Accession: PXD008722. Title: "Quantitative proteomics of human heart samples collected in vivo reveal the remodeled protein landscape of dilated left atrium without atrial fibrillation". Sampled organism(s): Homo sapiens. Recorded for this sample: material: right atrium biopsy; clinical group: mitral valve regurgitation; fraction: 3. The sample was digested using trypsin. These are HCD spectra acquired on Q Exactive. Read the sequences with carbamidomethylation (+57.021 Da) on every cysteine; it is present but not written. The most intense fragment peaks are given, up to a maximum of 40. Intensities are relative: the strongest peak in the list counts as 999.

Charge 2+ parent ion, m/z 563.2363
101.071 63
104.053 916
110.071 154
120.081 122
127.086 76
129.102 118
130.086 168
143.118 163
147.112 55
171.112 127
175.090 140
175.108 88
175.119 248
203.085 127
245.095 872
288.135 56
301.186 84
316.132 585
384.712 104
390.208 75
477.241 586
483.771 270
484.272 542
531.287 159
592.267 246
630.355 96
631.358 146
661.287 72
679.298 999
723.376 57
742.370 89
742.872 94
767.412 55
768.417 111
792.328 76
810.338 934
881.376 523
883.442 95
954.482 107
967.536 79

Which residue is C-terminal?
R, that is, arginine.

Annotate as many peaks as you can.
y1 +R (175.119), y4 +GAS (390.208), y5 +S (477.241), y6 +D (592.267), y7 +S (679.298), y8 +M (810.338), y9 +A (881.376), b2 +(ac)-AM (245.095), b3 +A (316.132), y7-H2O (661.287), y8-H2O (792.328), a3 (288.135), int. MA-CO (175.090), int. MA (203.085), imm. M (104.053)

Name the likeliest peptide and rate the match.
{"(ac)-AMAMSDSGASR": "99%"}

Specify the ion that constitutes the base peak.
The peak at m/z 679.298 comes from y7, that is, the last 7 residues (SDSGASR), charge 1+.

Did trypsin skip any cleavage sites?
Missed sites: 0.